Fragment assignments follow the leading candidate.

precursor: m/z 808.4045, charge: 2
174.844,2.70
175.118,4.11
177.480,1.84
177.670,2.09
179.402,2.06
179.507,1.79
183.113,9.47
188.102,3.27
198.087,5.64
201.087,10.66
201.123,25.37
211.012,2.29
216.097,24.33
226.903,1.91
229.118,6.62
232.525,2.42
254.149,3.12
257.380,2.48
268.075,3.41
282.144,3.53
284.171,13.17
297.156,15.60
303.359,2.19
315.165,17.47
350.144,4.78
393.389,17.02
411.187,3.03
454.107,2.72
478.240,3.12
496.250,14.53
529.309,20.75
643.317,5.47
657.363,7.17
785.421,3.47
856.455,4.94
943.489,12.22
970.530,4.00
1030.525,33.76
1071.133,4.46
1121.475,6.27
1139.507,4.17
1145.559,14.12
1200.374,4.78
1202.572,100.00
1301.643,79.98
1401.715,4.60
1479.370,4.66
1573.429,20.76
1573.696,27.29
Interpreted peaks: 175.118 is y1 | 529.309 is y5 | 657.363 is y6 | 785.421 is y7 | 856.455 is y8 | 943.489 is y9 | 1030.525 is y10 | 1145.559 is y11 | 1202.572 is y12 | 1301.643 is y13 | 216.097 is b2 | 315.165 is b3 | 198.087 is b2-H2O | 297.156 is b3-H2O | 188.102 is a2 | 183.113 is int. TV-H2O | 201.123 is int. TV
Sequence: NTVVGDSSAQQPSGLR, 99%
Formula: C65H110N22O26 | Theoretical neutral mass: 1614.7962 Da | Residues whose order the peaks leave open: N1-T2, P12-L15

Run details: The sample originates from Schistosoma mansoni. Experimental condition: material: esophageal fragment of adult worm; time: adult, 45 days after mouse infection. For digestion, trypsin was used. Recorded on Q Exactive HF.